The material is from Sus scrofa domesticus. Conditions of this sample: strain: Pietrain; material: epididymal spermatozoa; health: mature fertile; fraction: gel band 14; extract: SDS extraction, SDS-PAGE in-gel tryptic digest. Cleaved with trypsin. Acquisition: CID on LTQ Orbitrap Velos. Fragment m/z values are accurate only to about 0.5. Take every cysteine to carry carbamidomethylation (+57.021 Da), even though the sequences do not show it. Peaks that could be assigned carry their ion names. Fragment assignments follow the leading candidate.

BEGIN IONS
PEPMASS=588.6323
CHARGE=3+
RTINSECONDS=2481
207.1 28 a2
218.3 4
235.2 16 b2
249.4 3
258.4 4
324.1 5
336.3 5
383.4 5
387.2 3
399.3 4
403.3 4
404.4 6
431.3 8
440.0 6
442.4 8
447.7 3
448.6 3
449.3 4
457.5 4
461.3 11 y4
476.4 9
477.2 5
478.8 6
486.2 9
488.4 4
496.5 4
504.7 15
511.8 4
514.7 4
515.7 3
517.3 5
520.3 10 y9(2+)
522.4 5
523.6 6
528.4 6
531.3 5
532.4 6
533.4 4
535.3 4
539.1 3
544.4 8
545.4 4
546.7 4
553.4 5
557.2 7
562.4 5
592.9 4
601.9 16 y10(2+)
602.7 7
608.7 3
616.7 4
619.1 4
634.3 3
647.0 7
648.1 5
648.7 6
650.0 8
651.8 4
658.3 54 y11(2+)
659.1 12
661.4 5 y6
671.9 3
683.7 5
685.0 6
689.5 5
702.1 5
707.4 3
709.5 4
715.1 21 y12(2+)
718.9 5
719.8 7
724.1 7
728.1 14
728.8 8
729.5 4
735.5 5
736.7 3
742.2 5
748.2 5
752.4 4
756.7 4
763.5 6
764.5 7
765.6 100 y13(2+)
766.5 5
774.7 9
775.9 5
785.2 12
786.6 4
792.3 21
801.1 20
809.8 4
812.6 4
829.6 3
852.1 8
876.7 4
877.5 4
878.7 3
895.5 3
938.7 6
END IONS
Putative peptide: YATLIYTNYEAGKEK
Estimated probability: 99%
Mods: none
Elemental formula: C81H122N18O26
Calculated monoisotopic mass: 1762.8778 Da
Explained intensity: 34%
Bond coverage: 7 of 14
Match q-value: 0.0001
Precursor neutral mass: 1762.875 Da
Order taken from the database: Y1-A2, T7-Y9, E10-A11, G12-K15